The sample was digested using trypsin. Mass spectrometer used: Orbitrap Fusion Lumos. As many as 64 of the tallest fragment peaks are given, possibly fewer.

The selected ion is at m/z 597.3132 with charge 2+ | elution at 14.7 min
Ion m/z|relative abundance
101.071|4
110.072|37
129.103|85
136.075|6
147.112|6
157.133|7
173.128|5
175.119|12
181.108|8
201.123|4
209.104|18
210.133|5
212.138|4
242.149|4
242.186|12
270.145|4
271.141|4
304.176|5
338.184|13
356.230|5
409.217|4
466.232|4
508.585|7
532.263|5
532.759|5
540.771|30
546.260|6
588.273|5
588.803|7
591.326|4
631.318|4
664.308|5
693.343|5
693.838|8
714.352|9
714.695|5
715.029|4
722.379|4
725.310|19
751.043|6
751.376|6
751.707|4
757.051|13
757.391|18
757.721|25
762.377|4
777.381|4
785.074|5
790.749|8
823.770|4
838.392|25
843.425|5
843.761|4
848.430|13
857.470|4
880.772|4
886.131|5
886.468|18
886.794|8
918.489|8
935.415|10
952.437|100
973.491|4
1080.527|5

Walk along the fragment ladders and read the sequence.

Precursor (2+) at m/z 597.3132: neutral mass 1192.612 Da.

Beginning at water plus a proton (19.018), read the y ions from the C-terminus:
y1 175.119: +156.101 = R
y2 338.184: +163.065 = Y
y? 725.310: +387.126 = an unassigned stretch
y? 838.392: +113.082 = L/I
y? 952.437: +114.045 = N
y? 1080.527: +128.090 = K
Gap from the last y ion to MH+: 113.09 = L/I

The b series goes from the N-terminus, and its starting value is a proton (1.007):
b2 242.186: +241.179 = a gap that may be K + L/I (this step gives no order)
b3 356.230: +114.044 = N

That gives LKNL{387.126}YR; these steps do not settle the rest. L is written for L/I.

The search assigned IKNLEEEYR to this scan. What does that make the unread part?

387.126 Da is EEE, whose residues add up to 387.128.
Calculated mass 1192.609 Da; observed 1192.612 Da.

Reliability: almost certain, 99%
Explained peaks: 952.437 -> y7; 540.771 -> y8 2+; 838.392 -> y6; 725.310 -> y5; 338.184 -> y2; 242.186 -> b2; 175.119 -> y1; 935.415 -> y7-NH3; 588.803 -> parent-NH3 2+; 136.075 -> Y immonium; 532.759 -> y8-NH3 2+ isotope; 356.230 -> b3; 1080.527 -> y8; 532.263 -> y8-NH3 2+